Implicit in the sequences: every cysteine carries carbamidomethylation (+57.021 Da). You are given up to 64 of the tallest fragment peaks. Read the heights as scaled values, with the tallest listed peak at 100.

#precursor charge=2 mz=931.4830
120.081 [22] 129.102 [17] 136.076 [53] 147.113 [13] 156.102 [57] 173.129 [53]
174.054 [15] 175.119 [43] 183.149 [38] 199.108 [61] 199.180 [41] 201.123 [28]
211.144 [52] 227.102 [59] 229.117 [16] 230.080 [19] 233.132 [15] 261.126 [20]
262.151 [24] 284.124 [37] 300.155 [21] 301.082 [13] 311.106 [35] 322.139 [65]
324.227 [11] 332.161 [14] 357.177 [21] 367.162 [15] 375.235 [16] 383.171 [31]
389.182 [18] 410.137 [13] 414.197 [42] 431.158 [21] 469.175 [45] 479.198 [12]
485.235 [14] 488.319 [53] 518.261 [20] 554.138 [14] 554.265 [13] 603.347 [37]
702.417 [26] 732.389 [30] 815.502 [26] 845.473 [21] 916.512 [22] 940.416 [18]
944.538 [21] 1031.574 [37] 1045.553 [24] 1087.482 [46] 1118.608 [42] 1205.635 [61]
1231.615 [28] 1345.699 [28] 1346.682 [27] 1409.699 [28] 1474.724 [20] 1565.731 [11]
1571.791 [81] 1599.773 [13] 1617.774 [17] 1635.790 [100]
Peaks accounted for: 175.119: y1 | 199.180: a2 | 262.151: y2 | 284.124: PEG internal | 324.227: b3 | 375.235: y3 | 431.158: PEGM(+15.99) internal | 488.319: y4 | 603.347: y5 | 702.417: y6 | 815.502: y7 | 944.538: y8 | 1031.574: y9 | 1118.608: y10 | 1205.635: y11 | 1345.699: y13-CH4SO | 1409.699: y13 | 1571.791: y15-CH4SO | 1617.774: y15-H2O | 1635.790: y15
Leading candidate: LIPEGM(+15.99)SSSELVDLLSR [confident, 99%]
Molecular formula: C79H136N20O29S
Error: +0.6 ppm
Bonds covered: 14 of 16
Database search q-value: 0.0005
Precursor neutral mass: 1860.951 Da

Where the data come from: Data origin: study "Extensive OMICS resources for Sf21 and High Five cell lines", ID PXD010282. Organisms in this study: Spodoptera frugiperda and Trichoplusia ni. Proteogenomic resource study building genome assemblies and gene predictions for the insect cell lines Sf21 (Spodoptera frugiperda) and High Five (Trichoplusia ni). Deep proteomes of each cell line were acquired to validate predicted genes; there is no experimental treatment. Conditions of this sample: strain: Sf21; material: cells; extract: tryptic peptides, high pH reversed-phase prefractionated; method: MaxQuant Andromeda peak list, HCD FTMS. Protein digestion was performed with trypsin. These are deconvoluted peaks, so an ion of higher charge, the precursor included, can appear at its 1+ m/z.